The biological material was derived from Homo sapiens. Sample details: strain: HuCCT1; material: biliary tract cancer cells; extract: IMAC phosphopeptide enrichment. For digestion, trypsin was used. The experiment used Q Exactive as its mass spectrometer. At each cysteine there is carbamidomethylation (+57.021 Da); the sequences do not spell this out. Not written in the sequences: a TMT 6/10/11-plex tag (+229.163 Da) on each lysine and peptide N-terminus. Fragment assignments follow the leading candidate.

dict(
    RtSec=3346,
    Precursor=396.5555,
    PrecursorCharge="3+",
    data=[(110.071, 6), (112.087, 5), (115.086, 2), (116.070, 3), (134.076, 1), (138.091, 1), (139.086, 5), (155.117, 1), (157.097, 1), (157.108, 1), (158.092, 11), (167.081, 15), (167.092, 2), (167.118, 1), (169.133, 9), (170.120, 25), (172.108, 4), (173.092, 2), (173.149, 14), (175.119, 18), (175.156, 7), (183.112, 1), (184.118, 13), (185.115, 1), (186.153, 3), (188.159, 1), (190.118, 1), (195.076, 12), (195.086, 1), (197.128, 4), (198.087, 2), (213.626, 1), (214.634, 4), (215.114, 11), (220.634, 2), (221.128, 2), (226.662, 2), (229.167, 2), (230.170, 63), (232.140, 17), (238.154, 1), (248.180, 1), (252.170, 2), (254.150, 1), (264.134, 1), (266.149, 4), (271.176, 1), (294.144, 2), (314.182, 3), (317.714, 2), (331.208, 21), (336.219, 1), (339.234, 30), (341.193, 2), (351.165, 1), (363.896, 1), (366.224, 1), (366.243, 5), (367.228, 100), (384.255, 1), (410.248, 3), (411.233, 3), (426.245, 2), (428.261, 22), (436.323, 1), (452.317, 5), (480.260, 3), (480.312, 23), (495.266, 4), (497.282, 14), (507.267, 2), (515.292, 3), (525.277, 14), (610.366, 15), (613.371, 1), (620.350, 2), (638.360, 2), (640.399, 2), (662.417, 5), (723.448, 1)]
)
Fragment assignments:
Imm-H	110.071
Imm-R-NH3	112.087
int VG	157.097
y1-H2O	157.108
y1-NH3	158.092
int PV-CO	169.133
y1	175.119
b1 2+	184.118
int PV	197.128
y4 2+	214.634
y2-NH3	215.114
tag ion	230.170
y2	232.140
int PVG	254.150
y3-NH3	314.182
y3	331.208
a1	339.234
precursor-H3PO4 3+	363.896
b1	367.228
y4-H2O	410.248
y4-NH3	411.233
y4	428.261
a2	452.317
b2	480.312
y5-H3PO4	497.282
b7 2+	507.267
y6-H3PO4	610.366
b4-H3PO4	662.417
y7-H3PO4	723.448
Potential peptides:
#1 HLLS(+79.97)PVGR | 99%
Elemental formula: C47[13C]4H88N14[15N]O15P | Monoisotopic mass: 1186.6426 Da | Backbone bonds with an ion: 6 of 7 | Protein: Sphingomyelin phosphodiesterase 4 (SMPD4, Q9NXE4) | Organism: Homo sapiens | Precursor neutral mass: 1186.645 Da | Order not shown by the fragments: L3-S4